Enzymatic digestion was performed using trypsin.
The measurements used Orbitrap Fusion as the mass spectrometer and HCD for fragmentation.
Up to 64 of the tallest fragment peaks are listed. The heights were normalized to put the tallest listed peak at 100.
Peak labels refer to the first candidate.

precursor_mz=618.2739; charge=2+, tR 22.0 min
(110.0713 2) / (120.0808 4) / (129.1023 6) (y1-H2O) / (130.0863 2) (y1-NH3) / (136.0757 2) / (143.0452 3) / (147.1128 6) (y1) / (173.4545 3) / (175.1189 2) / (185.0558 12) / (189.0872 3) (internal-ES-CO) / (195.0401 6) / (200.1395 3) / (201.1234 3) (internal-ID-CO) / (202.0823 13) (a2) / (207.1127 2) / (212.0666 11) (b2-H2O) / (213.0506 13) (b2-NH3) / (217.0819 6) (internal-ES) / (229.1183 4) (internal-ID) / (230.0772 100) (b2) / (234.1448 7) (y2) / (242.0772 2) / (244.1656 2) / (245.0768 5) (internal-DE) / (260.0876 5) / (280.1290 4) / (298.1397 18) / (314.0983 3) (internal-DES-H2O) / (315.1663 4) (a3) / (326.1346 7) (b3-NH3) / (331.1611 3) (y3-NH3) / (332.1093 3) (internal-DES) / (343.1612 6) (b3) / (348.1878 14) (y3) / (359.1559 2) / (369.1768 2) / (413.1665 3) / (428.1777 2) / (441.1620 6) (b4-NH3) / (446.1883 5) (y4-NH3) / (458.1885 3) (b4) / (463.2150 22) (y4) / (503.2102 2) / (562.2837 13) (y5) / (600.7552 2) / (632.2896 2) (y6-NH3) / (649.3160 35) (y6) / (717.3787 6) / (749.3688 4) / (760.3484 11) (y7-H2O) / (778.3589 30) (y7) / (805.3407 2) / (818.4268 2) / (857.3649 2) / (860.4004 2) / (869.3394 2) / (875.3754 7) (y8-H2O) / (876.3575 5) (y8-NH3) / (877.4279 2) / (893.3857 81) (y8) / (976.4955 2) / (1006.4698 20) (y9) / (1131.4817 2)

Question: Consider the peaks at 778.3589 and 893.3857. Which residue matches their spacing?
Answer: Gap 115.0268: aspartate (D), residue mass 115.0269.

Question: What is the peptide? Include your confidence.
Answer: DNIDESVDNSK
Match confidence: very strong, 99%

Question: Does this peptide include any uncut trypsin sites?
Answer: It has none.